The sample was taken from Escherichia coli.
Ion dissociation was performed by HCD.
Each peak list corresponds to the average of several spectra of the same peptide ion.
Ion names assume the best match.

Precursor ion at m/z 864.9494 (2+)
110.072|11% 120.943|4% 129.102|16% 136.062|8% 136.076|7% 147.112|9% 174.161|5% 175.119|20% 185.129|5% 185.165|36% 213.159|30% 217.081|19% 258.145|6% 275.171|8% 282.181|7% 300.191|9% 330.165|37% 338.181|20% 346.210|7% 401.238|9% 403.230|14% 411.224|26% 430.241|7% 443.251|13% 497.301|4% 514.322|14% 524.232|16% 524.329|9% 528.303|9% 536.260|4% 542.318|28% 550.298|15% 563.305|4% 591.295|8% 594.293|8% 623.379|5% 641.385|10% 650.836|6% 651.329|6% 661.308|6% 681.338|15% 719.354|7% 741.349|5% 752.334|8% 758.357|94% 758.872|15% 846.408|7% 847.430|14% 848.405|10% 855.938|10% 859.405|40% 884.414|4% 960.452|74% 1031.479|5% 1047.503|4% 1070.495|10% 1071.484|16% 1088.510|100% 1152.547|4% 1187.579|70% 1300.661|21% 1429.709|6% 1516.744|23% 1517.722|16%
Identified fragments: 110.072: immonium H, 136.076: immonium Y, 175.119: y1, 185.165: a2, 213.159: b2, 217.081: int. SD(me), 282.181: b3-H2O, 300.191: b3, 330.165: int. SD(me)L, 338.181: y2, 411.224: b4-H2O, 514.322: a5, 542.318: b5, 594.293: y10^2, 623.379: b6-H2O, 641.385: b6, 650.836: y11^2, 651.329: y11^2+i, 661.308: y5, 758.357: y6, 758.872: y13^2, 855.938: precursor-H2O^2, 859.405: y7, 960.452: y8, 1070.495: y9-H2O, 1071.484: y9-NH3, 1088.510: y9, 1187.579: y10, 1300.661: y11, 1429.709: y12, 1516.744: y13, 1517.722: y13+i
Call: LVSD(me)LVQTTPHGEYR
Est. probability: 99%
Mods: methylation on D4
Formula: C76H121N21O25
Calculated monoisotopic mass: 1727.8842 Da
Source protein: Arylamine N-acetyltransferase (nhoA, P77567)
Residues the ladder does not order: L1-V2, H11-E13